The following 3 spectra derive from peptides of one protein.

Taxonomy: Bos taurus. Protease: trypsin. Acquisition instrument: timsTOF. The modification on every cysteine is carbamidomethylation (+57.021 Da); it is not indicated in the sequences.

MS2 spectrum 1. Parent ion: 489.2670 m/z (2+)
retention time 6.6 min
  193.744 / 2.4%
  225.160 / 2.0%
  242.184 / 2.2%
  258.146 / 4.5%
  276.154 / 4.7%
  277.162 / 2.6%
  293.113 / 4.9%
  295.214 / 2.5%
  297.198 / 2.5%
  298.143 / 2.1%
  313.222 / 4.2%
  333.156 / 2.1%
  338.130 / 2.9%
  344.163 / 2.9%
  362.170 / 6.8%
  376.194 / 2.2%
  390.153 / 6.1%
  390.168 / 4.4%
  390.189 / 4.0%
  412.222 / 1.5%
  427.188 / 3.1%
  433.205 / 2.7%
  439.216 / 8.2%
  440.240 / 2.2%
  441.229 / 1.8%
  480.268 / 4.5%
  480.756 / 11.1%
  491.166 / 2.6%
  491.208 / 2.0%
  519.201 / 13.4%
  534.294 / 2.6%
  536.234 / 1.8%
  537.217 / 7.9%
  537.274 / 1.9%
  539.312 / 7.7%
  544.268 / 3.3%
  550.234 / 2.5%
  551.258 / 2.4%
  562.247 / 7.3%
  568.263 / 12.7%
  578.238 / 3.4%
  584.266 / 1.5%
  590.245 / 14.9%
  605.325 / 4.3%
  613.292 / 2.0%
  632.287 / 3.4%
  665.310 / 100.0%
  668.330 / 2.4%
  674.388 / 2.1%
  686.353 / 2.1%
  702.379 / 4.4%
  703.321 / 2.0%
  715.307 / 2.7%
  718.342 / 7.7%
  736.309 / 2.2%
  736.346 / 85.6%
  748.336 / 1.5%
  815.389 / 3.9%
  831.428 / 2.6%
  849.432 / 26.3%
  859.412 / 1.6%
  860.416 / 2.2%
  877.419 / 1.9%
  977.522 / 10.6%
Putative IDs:
1. KLAPEYEK (confident, 99%)
Annotated peaks:
mz,ion
225.160,b2-NH3
242.184,b2
258.146,y2-H2O
276.154,y2
293.113,internal-EY
295.214,b3-H2O
313.222,b3
333.156,y5++
439.216,y3
480.268,precursor-H2O++
480.756,precursor-NH3++
539.312,b5
568.263,y4
665.310,y5
702.379,b6
718.342,y6-H2O
736.346,y6
831.428,b7
849.432,y7
977.522,precursor

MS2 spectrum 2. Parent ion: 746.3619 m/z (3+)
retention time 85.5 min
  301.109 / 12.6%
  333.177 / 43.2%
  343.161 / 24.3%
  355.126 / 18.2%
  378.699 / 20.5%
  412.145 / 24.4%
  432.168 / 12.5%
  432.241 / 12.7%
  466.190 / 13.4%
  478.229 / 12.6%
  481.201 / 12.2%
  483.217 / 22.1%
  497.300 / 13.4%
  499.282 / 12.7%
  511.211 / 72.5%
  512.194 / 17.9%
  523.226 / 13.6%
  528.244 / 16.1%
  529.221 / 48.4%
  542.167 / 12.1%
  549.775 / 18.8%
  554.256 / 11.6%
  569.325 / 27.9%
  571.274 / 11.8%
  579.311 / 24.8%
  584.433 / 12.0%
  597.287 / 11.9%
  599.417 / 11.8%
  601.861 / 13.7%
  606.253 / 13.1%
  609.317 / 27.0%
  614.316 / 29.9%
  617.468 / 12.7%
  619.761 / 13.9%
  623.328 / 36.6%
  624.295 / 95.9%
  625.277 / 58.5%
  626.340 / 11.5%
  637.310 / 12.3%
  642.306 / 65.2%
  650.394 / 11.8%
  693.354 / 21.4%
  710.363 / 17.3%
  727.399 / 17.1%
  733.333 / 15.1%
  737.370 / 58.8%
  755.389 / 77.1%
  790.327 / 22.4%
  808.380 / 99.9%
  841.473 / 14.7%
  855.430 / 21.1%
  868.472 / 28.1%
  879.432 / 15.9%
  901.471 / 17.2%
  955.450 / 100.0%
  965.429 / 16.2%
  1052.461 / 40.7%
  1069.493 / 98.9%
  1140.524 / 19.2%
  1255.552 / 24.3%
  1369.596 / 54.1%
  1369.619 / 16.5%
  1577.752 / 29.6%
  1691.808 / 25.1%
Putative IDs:
1. EENGVLILNDANFDNFVADK (confident, 99%)
Annotated peaks:
mz,ion
333.177,y3
343.161,internal-LND
355.126,b3-H2O
412.145,b4-H2O
432.241,y4
478.229,y8++
511.211,b5-H2O
512.194,b5-NH3
529.221,b5
579.311,y5
614.316,a6
619.761,y11-NH3++
624.295,b6-H2O
625.277,b6-NH3
642.306,b6
693.354,y6
727.399,a7
733.333,y13-NH3++
755.389,b7
808.380,y7
868.472,b8
955.450,y8
1052.461,y9-NH3
1069.493,y9
1140.524,y10
1255.552,y11
1369.596,y12
1577.752,y14-H2O
1691.808,y15-NH3

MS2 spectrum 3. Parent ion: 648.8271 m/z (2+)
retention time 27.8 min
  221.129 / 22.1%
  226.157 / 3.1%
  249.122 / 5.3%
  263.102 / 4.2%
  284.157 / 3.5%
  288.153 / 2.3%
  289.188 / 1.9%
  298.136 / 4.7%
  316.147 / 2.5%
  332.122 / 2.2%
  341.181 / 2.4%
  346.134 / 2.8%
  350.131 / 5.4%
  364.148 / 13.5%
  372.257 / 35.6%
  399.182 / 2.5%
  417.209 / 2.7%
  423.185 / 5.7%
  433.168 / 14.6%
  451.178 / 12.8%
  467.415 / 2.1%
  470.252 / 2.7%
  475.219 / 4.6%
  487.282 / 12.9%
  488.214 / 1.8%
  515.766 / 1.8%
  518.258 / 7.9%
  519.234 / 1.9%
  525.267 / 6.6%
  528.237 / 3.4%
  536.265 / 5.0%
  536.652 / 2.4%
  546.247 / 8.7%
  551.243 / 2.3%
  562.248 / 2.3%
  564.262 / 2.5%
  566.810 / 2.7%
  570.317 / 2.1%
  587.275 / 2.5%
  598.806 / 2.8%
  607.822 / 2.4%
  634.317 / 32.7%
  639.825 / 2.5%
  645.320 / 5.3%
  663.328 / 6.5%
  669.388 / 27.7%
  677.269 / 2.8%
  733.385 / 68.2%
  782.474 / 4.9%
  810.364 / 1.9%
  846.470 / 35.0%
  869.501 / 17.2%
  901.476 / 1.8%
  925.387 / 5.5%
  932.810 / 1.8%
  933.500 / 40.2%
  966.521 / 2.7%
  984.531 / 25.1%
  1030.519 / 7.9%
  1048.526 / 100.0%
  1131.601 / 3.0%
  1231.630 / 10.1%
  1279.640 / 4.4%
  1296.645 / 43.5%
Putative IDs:
1. TFDSIVM[Oxidation]DPKK (confident, 99%)
Annotated peaks:
mz,ion
221.129,a2
249.122,b2
263.102,internal-FD
298.136,internal-DSI-H2O
316.147,internal-DSI
332.122,internal-FDS-H2O
341.181,internal-DPK
346.134,b3-H2O
350.131,internal-FDS
364.148,b3
372.257,y3
423.185,a4
433.168,b4-H2O
451.178,b4
470.252,y4-NH3
475.219,internal-IVM[Oxidation]D
487.282,y4
488.214,internal-M[Oxidation]DPK
515.766,y9-H2O++
536.265,a5
546.247,b5-H2O
564.262,b5
570.317,y5-CH4SO
634.317,y5
645.320,b6-H2O
663.328,b6
669.388,y6-CH4SO
733.385,y6
782.474,y7-CH4SO
810.364,b7
846.470,y7
869.501,y8-CH4SO
925.387,b8
933.500,y8
984.531,y9-CH4SO
1030.519,y9-H2O
1048.526,y9
1131.601,y10-CH4SO
1296.645,precursor

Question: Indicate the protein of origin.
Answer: Protein disulfide-isomerase A4 (PDIA4, Q29RV1).

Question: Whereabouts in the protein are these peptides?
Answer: EENGVLILNDANFDNFVADK (59-78), KLAPEYEK (210-217), TFDSIVMDPKK (532-542).

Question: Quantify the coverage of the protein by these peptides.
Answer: Of 643 residues, they cover 39 (6%).